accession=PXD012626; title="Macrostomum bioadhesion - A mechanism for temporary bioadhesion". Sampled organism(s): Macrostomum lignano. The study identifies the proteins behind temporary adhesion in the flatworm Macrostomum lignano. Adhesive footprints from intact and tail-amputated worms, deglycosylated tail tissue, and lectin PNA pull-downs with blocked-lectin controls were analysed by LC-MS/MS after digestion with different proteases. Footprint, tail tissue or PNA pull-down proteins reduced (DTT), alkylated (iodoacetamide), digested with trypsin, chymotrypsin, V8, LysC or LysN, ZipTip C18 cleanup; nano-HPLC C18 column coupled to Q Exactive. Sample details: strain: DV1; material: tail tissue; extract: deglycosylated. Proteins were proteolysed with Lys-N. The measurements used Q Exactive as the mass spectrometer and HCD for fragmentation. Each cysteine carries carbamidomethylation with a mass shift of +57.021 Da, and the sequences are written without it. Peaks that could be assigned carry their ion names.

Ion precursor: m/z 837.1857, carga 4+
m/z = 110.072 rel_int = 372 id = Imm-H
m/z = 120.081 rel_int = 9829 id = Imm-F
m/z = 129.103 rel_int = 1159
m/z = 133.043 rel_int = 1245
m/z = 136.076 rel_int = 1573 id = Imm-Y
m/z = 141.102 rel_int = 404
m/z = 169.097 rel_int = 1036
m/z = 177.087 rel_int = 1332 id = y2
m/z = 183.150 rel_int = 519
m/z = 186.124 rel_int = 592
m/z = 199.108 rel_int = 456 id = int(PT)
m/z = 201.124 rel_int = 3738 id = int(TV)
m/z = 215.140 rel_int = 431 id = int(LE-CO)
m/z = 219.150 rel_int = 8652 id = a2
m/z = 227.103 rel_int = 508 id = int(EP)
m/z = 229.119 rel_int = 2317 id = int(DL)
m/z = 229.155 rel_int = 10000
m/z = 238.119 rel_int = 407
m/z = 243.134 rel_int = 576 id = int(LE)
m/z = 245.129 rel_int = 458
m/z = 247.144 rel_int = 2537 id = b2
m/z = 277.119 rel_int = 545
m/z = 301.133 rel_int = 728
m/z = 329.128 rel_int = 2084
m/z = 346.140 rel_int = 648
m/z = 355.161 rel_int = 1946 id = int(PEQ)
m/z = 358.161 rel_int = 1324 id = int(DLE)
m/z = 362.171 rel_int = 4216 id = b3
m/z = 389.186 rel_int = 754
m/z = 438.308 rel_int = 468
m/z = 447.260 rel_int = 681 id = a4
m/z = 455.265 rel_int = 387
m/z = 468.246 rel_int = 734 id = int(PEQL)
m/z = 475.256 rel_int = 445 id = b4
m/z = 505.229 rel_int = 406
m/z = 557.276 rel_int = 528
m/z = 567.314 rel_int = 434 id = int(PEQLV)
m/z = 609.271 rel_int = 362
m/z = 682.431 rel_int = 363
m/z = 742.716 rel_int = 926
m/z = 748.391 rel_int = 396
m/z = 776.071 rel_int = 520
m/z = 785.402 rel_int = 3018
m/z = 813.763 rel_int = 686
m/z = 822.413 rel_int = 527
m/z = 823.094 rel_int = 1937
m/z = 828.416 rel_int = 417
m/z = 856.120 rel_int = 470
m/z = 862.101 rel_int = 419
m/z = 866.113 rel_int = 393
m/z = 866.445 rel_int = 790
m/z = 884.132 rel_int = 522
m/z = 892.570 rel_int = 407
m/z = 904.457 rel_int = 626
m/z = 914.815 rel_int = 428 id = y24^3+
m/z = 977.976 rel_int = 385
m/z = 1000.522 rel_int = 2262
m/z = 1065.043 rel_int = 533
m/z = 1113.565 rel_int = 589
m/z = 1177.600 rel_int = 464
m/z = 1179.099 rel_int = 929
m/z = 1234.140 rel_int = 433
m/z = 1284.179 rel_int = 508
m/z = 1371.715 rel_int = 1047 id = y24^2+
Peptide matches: {"FVDLEPTVVDEVRTGTYRQLFHPEQLVTG": 0.60}
Observed mass: 3344.714 Da